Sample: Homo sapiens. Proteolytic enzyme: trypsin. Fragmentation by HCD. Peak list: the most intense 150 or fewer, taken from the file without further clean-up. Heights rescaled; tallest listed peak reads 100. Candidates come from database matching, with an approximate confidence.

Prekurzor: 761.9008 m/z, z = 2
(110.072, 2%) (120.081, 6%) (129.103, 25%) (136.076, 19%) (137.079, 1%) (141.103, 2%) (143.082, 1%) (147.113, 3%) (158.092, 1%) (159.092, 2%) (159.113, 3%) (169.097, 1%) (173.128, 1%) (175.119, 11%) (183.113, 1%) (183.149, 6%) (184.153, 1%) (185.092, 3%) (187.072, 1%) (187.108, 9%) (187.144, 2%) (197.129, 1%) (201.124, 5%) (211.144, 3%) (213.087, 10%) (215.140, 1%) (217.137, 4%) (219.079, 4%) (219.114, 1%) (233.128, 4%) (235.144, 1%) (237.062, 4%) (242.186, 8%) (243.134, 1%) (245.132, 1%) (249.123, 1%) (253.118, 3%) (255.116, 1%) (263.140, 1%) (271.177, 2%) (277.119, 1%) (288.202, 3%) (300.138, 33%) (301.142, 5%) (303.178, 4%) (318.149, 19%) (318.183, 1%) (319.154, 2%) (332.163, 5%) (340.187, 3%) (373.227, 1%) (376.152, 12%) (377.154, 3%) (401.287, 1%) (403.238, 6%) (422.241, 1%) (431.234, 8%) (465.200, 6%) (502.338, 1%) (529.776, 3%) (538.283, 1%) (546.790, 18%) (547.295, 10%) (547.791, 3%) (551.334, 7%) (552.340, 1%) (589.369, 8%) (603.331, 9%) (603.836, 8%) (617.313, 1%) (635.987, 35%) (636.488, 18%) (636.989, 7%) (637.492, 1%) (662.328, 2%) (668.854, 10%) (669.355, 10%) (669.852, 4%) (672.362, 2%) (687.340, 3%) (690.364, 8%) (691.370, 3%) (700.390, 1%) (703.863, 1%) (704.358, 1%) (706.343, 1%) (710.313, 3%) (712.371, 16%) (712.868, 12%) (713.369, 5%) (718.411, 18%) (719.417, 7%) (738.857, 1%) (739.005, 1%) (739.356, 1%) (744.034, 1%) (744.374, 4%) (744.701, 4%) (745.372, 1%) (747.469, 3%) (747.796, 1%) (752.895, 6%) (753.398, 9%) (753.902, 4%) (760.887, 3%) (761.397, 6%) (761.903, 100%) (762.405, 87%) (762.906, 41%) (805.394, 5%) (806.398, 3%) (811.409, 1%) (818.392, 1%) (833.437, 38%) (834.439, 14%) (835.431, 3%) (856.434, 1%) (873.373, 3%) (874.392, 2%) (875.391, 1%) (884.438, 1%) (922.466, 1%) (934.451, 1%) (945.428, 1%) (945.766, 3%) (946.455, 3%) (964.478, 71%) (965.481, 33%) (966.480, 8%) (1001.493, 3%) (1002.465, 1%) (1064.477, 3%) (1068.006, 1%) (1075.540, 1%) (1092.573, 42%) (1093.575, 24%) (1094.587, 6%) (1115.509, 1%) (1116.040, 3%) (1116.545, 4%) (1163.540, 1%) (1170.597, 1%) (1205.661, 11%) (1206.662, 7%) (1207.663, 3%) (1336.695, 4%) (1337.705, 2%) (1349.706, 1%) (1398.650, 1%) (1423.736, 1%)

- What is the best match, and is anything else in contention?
  VSMLKMDESTLLR
Conf.: high, 99%

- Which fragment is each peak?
  158.092 y1-NH3, 159.113 a2, 169.097 b2-H2O, 175.119 y1, 187.108 b2, 187.144 int TL-CO, 197.129 int TL-H2O, 215.140 int TL, 217.137 int ML-CO, 219.079 int SM, 242.186 int LK, 245.132 int ML, 271.177 y2-NH3, 288.202 y2, 300.138 b3-H2O, 301.142 b3-H2O isotope, 318.149 b3, 319.154 b3 isotope, 332.163 int SML, 373.227 int MLK, 401.287 y3, 403.238 a4, 431.234 b4, 502.338 y4, 546.790 y9++, 547.295 y9++ isotope, 547.791 y9++ 2nd isotope, 589.369 y5, 603.331 y10++, 603.836 y10++ isotope, 668.854 y11++, 669.355 y11++ isotope, 669.852 y11++ 2nd isotope, 672.362 b6-H2O, 690.364 b6, 691.370 b6 isotope, 703.863 y12-NH3++, 704.358 y12-NH3++ isotope, 712.371 y12++, 712.868 y12++ isotope, 713.369 y12++ 2nd isotope, 718.411 y6, 719.417 y6 isotope, 752.895 precursor-H2O++, 753.398 precursor-H2O++ isotope, 753.902 precursor-H2O++ 2nd isotope, 761.903 precursor++, 762.405 precursor++ isotope, 762.906 precursor++ 2nd isotope, 805.394 b7, 806.398 b7 isotope, 833.437 y7, 834.439 y7 isotope, 964.478 y8, 965.481 y8 isotope, 966.480 y8 2nd isotope, 1075.540 y9-NH3, 1092.573 y9, 1093.575 y9 isotope, 1094.587 y9 2nd isotope, 1205.661 y10, 1206.662 y10 isotope, 1207.663 y10 2nd isotope, 1336.695 y11, 1337.705 y11 isotope, 1423.736 y12

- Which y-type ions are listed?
  y1, y2, y3, y4, y5, y6, y7, y8, y9, y10, y11 and y12.

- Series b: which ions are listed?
  b2, b3, b4, b6 and b7.